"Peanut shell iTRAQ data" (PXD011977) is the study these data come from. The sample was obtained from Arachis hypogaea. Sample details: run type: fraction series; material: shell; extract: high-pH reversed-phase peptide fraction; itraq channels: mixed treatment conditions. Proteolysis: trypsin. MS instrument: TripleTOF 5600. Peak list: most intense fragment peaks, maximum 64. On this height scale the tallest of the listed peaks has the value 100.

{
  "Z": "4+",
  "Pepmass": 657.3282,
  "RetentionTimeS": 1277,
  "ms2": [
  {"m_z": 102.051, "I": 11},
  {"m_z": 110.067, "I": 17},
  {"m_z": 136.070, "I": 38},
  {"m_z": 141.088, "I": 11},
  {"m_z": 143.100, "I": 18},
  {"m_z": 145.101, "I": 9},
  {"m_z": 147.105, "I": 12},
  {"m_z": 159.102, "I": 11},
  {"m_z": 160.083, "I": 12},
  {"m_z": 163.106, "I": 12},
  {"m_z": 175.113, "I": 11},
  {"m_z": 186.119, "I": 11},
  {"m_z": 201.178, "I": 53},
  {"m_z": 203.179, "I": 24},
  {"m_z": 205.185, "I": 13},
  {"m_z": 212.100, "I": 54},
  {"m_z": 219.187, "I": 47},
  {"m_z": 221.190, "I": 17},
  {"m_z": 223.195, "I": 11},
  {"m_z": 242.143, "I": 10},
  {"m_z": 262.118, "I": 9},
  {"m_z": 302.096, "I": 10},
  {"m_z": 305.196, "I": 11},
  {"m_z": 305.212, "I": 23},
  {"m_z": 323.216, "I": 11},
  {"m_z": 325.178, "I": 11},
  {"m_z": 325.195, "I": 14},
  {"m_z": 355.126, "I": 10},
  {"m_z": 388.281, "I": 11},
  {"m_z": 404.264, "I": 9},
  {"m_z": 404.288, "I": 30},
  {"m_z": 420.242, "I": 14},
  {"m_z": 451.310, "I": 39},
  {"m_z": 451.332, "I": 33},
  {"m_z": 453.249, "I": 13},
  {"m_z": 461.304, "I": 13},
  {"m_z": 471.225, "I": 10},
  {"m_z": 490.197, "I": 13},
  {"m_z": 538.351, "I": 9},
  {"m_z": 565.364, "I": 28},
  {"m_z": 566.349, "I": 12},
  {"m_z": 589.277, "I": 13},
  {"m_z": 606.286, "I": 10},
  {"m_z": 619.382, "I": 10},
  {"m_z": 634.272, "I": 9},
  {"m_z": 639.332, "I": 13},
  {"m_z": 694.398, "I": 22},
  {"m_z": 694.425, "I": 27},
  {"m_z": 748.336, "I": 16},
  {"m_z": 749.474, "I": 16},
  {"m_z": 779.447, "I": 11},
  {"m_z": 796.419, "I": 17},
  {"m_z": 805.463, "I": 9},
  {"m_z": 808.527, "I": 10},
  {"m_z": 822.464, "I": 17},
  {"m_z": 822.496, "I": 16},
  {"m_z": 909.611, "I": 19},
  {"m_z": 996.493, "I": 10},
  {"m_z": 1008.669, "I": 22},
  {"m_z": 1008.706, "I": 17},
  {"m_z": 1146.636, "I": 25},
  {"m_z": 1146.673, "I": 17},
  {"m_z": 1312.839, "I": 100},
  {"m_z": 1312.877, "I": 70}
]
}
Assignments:
y1 +K(itraq8): 451.310
y2 +N: 565.364
y3 +E: 694.398
y4 +Q: 822.464
y7 +PNI: 1146.636
b6: 634.272
b7 +N: 748.336
a6: 606.286
whole tag: 305.212
Peptide: YGQDAVNVGDEGGFAPNIQENK(itraq8)
Confidence: 90%
Molecular formula: C106[13C]7H172N31[15N]O40